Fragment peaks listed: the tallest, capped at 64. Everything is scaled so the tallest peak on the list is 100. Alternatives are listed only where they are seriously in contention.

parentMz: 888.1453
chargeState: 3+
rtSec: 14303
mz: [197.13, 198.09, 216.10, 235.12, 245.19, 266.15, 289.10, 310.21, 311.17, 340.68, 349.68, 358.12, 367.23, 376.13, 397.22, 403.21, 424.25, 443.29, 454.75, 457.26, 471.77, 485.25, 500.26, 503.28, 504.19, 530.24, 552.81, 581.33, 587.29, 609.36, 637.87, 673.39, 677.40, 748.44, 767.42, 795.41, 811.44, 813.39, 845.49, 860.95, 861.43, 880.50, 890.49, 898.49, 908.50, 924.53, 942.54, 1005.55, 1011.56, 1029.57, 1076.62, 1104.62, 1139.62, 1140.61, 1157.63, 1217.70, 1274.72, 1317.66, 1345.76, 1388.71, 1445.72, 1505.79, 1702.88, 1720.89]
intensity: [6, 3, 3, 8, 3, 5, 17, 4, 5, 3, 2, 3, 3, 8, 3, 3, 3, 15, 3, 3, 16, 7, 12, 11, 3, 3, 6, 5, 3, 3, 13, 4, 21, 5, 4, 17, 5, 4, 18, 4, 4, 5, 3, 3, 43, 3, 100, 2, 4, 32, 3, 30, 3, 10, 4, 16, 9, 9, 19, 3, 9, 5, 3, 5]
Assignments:
245.19,y2 +LI
443.29,y4 +PT
677.40,y6 +PH
748.44,y7 +A
845.49,y8 +P
942.54,y9 +P
471.77,y9^2
1029.57,y10 +S
1157.63,y11 +Q
1317.66,y12 +C[Carbamidomethyl]
1388.71,y13 +A
1445.72,y14 +G
485.25,b4
795.41,b7 +PNV
908.50,b8 +L
454.75,b8^2
1005.55,b9 +P
503.28,b9^2
1104.62,b10 +V
552.81,b10^2
1217.70,b11 +L
609.36,b11^2
1274.72,b12 +G
637.87,b12^2
1345.76,b13 +A
673.39,b13^2
1505.79,b14 +C[Carbamidomethyl]
1720.89,b16 +QS
860.95,b16^2
924.53,y9-H2O
1011.56,y10-H2O
1139.62,y11-H2O
1140.61,y11-NH3
890.49,b8-H2O
1702.88,b16-H2O
457.26,a4
767.42,a7
880.50,a8
1076.62,a10
197.13,int(PV)
198.09,int(QS-H2O)
216.10,int(QS)
235.12,int(HP)
266.15,int(PPA)
289.10,int(C[Carbamidomethyl]Q)
310.21,int(VLP)
311.17,int(PNV)
358.12,int(C[Carbamidomethyl]QS-H2O)
367.23,int(PVLG)
376.13,int(C[Carbamidomethyl]QS)
403.21,int(PAPH)
424.25,int(PNVL)
500.26,int(PPAPH)
Best candidate: IFSHPNVLPVLGAC[Carbamidomethyl]QSPPAPHPTLI
Confidence: 0.99
Modified residues: carbamidomethylation on C14
Elemental formula: C123H192N32O32S
Mass error: +1.5 ppm
Explained intensity: 94%
Organism: Homo sapiens
Stretches of unproven order: I1-H4, P5-V7, P20-H21, P22-T23

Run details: Species: Homo sapiens. Conditions of this sample: material: peripheral blood mononuclear cell nuclear extract; treatment: none (nuclear proteome); extract: nuclear extract, FASP digest; method: label-free, SAX fractionation; fraction: SAX pH 8. Ion dissociation was performed by HCD.